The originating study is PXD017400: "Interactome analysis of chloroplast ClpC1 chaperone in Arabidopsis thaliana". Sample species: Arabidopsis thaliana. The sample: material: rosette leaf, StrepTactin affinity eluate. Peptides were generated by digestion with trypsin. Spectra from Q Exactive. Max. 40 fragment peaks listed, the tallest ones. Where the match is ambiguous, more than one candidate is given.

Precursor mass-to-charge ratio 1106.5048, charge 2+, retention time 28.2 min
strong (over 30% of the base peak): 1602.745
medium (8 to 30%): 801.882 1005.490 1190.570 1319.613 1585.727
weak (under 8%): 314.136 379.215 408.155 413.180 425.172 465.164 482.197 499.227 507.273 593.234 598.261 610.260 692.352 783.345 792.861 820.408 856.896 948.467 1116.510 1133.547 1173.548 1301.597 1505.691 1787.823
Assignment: [-17.0265]-QGQQGQPWEGQGQQGQQGFR
Probability: 99%
Lower-ranked matches: none
Modifications: cyclisation to pyroglutamate on the N-terminus
Elemental formula: C93H134N32O32
Calculated monoisotopic mass: 2210.9842 Da
Precursor mass error: +4.9 ppm
Share of listed intensity explained: 91%
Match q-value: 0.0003
Observed mass: 2210.995 Da
Identified fragments: 408.155: b4-NH3+, 482.197: b5+, 507.273: y4+, 593.234: b6-NH3+, 598.261: internal PWEGQ, 610.260: b6+, 692.352: y6+, 801.882: y14++, 820.408: y7+, 856.896: y15-H2O++, 948.467: y8+, 1005.490: y9+, 1116.510: y10-NH3+, 1133.547: y10+, 1173.548: y11-NH3+, 1190.570: y11+, 1301.597: y12-H2O+, 1319.613: y12+, 1505.691: y13+, 1585.727: y14-NH3+, 1602.745: y14+, 1787.823: y16+